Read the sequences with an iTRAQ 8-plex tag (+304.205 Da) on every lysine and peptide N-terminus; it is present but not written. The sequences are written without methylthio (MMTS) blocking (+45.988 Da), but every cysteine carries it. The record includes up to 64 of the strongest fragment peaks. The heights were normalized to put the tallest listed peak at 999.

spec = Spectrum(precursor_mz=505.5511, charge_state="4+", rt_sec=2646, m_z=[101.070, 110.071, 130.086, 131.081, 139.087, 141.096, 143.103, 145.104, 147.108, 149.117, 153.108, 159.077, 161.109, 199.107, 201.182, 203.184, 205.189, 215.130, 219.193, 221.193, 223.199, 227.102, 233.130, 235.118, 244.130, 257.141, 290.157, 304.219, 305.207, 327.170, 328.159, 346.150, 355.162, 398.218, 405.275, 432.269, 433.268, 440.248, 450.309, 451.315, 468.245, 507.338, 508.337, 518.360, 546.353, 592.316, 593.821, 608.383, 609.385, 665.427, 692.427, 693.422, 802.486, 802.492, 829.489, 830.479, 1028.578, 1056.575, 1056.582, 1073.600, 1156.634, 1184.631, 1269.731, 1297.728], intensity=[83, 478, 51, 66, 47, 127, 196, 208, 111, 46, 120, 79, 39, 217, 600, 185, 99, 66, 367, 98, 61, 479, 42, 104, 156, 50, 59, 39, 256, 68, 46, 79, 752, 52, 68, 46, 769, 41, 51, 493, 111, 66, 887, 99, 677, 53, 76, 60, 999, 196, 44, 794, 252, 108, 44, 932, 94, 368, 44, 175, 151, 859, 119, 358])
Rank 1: QLFHPEQLITGK
Confidence: probable, 90%
Other possibilities: QIFHPEQLITGK, outside chance, 5%
The sequence fits with Ile and with Leu.
Modified residues: only the fixed ones | Bonds covered: 9 of 11 | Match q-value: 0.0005 | Measured neutral mass: 2018.175 Da
Assigned peaks, taking the likeliest candidate:
451.315,y_1
508.337,y_2
609.385,y_3
433.268,b_1
546.353,b_2
693.422,b_3
830.479,b_4
1056.575,b_6
1184.631,b_7
405.275,a_1
518.360,a_2
665.427,a_3
802.486,a_4
1028.578,a_6
1156.634,a_7
131.081,internal TG-28
159.077,internal TG
199.107,internal PE-28
227.102,internal PE
235.118,internal HP
355.162,internal PEQ
398.218,internal LFH
468.245,internal PEQL
101.070,Q immonium
110.071,H immonium

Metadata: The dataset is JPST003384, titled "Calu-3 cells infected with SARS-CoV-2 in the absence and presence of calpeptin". The sample comes from Homo sapiens. The sample: strain: Calu-3; material: cells. The enzyme used for digestion was trypsin. Instrument used: TripleTOF 5600.